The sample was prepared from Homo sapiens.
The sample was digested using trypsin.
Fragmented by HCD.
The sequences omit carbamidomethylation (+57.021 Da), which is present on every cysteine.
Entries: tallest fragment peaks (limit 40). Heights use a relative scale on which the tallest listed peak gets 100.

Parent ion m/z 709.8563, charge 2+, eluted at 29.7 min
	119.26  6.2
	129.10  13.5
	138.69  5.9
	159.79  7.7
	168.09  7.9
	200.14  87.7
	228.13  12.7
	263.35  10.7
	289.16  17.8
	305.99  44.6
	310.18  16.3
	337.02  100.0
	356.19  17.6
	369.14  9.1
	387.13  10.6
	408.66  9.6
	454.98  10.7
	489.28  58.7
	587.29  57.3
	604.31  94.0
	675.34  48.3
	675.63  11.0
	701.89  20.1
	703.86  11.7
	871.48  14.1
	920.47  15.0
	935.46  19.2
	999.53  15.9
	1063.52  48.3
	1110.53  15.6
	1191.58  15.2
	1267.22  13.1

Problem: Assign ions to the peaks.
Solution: 604.31 y5; 200.14 a2; 489.28 y4; 587.29 y5-NH3; 675.34 y6; 1063.52 y9; 935.46 y8; 289.16 y2; 356.19 b3; 1191.58 y10; 228.13 b2

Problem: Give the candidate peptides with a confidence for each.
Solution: NIQQM[Oxidation]LADSINR
Est. probability: 99%

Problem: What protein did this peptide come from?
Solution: SH2 domain-containing protein 4A (SH2D4A, Q9H788), residues 179 to 190.